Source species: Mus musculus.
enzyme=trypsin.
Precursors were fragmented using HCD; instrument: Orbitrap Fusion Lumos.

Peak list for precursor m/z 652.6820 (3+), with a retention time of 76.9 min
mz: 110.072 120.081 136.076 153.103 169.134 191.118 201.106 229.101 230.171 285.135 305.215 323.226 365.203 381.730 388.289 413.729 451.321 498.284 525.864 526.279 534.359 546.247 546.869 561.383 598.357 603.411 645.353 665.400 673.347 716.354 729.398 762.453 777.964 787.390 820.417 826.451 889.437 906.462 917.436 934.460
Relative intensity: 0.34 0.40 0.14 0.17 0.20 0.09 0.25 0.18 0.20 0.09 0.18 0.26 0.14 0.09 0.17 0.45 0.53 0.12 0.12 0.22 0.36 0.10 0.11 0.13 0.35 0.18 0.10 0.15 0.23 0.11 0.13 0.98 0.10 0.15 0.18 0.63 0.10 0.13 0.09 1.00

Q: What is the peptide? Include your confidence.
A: FAGLHFFNPVPMM[Oxidation]K[TMTpro]
Conf.: 98%

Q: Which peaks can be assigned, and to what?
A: 451.321 = y1; 598.357 = y2; 729.398 = y3; 365.203 = y3^2; 826.451 = y4; 413.729 = y4^2; 526.279 = b5; 673.347 = b6; 820.417 = b7; 934.460 = b8; 534.359 = y2-CH4SO; 665.400 = y3-CH4SO; 762.453 = y4-CH4SO; 381.730 = y4-CH4SO^2; 917.436 = b8-NH3; 191.118 = a2; 498.284 = a5; 645.353 = a6; 906.462 = a8; 201.106 = int. PM-CO; 229.101 = int. PM; 285.135 = int. HF; 546.247 = int. HFFN; 110.072 = imm(H); 120.081 = imm(F); 305.215 = whole tag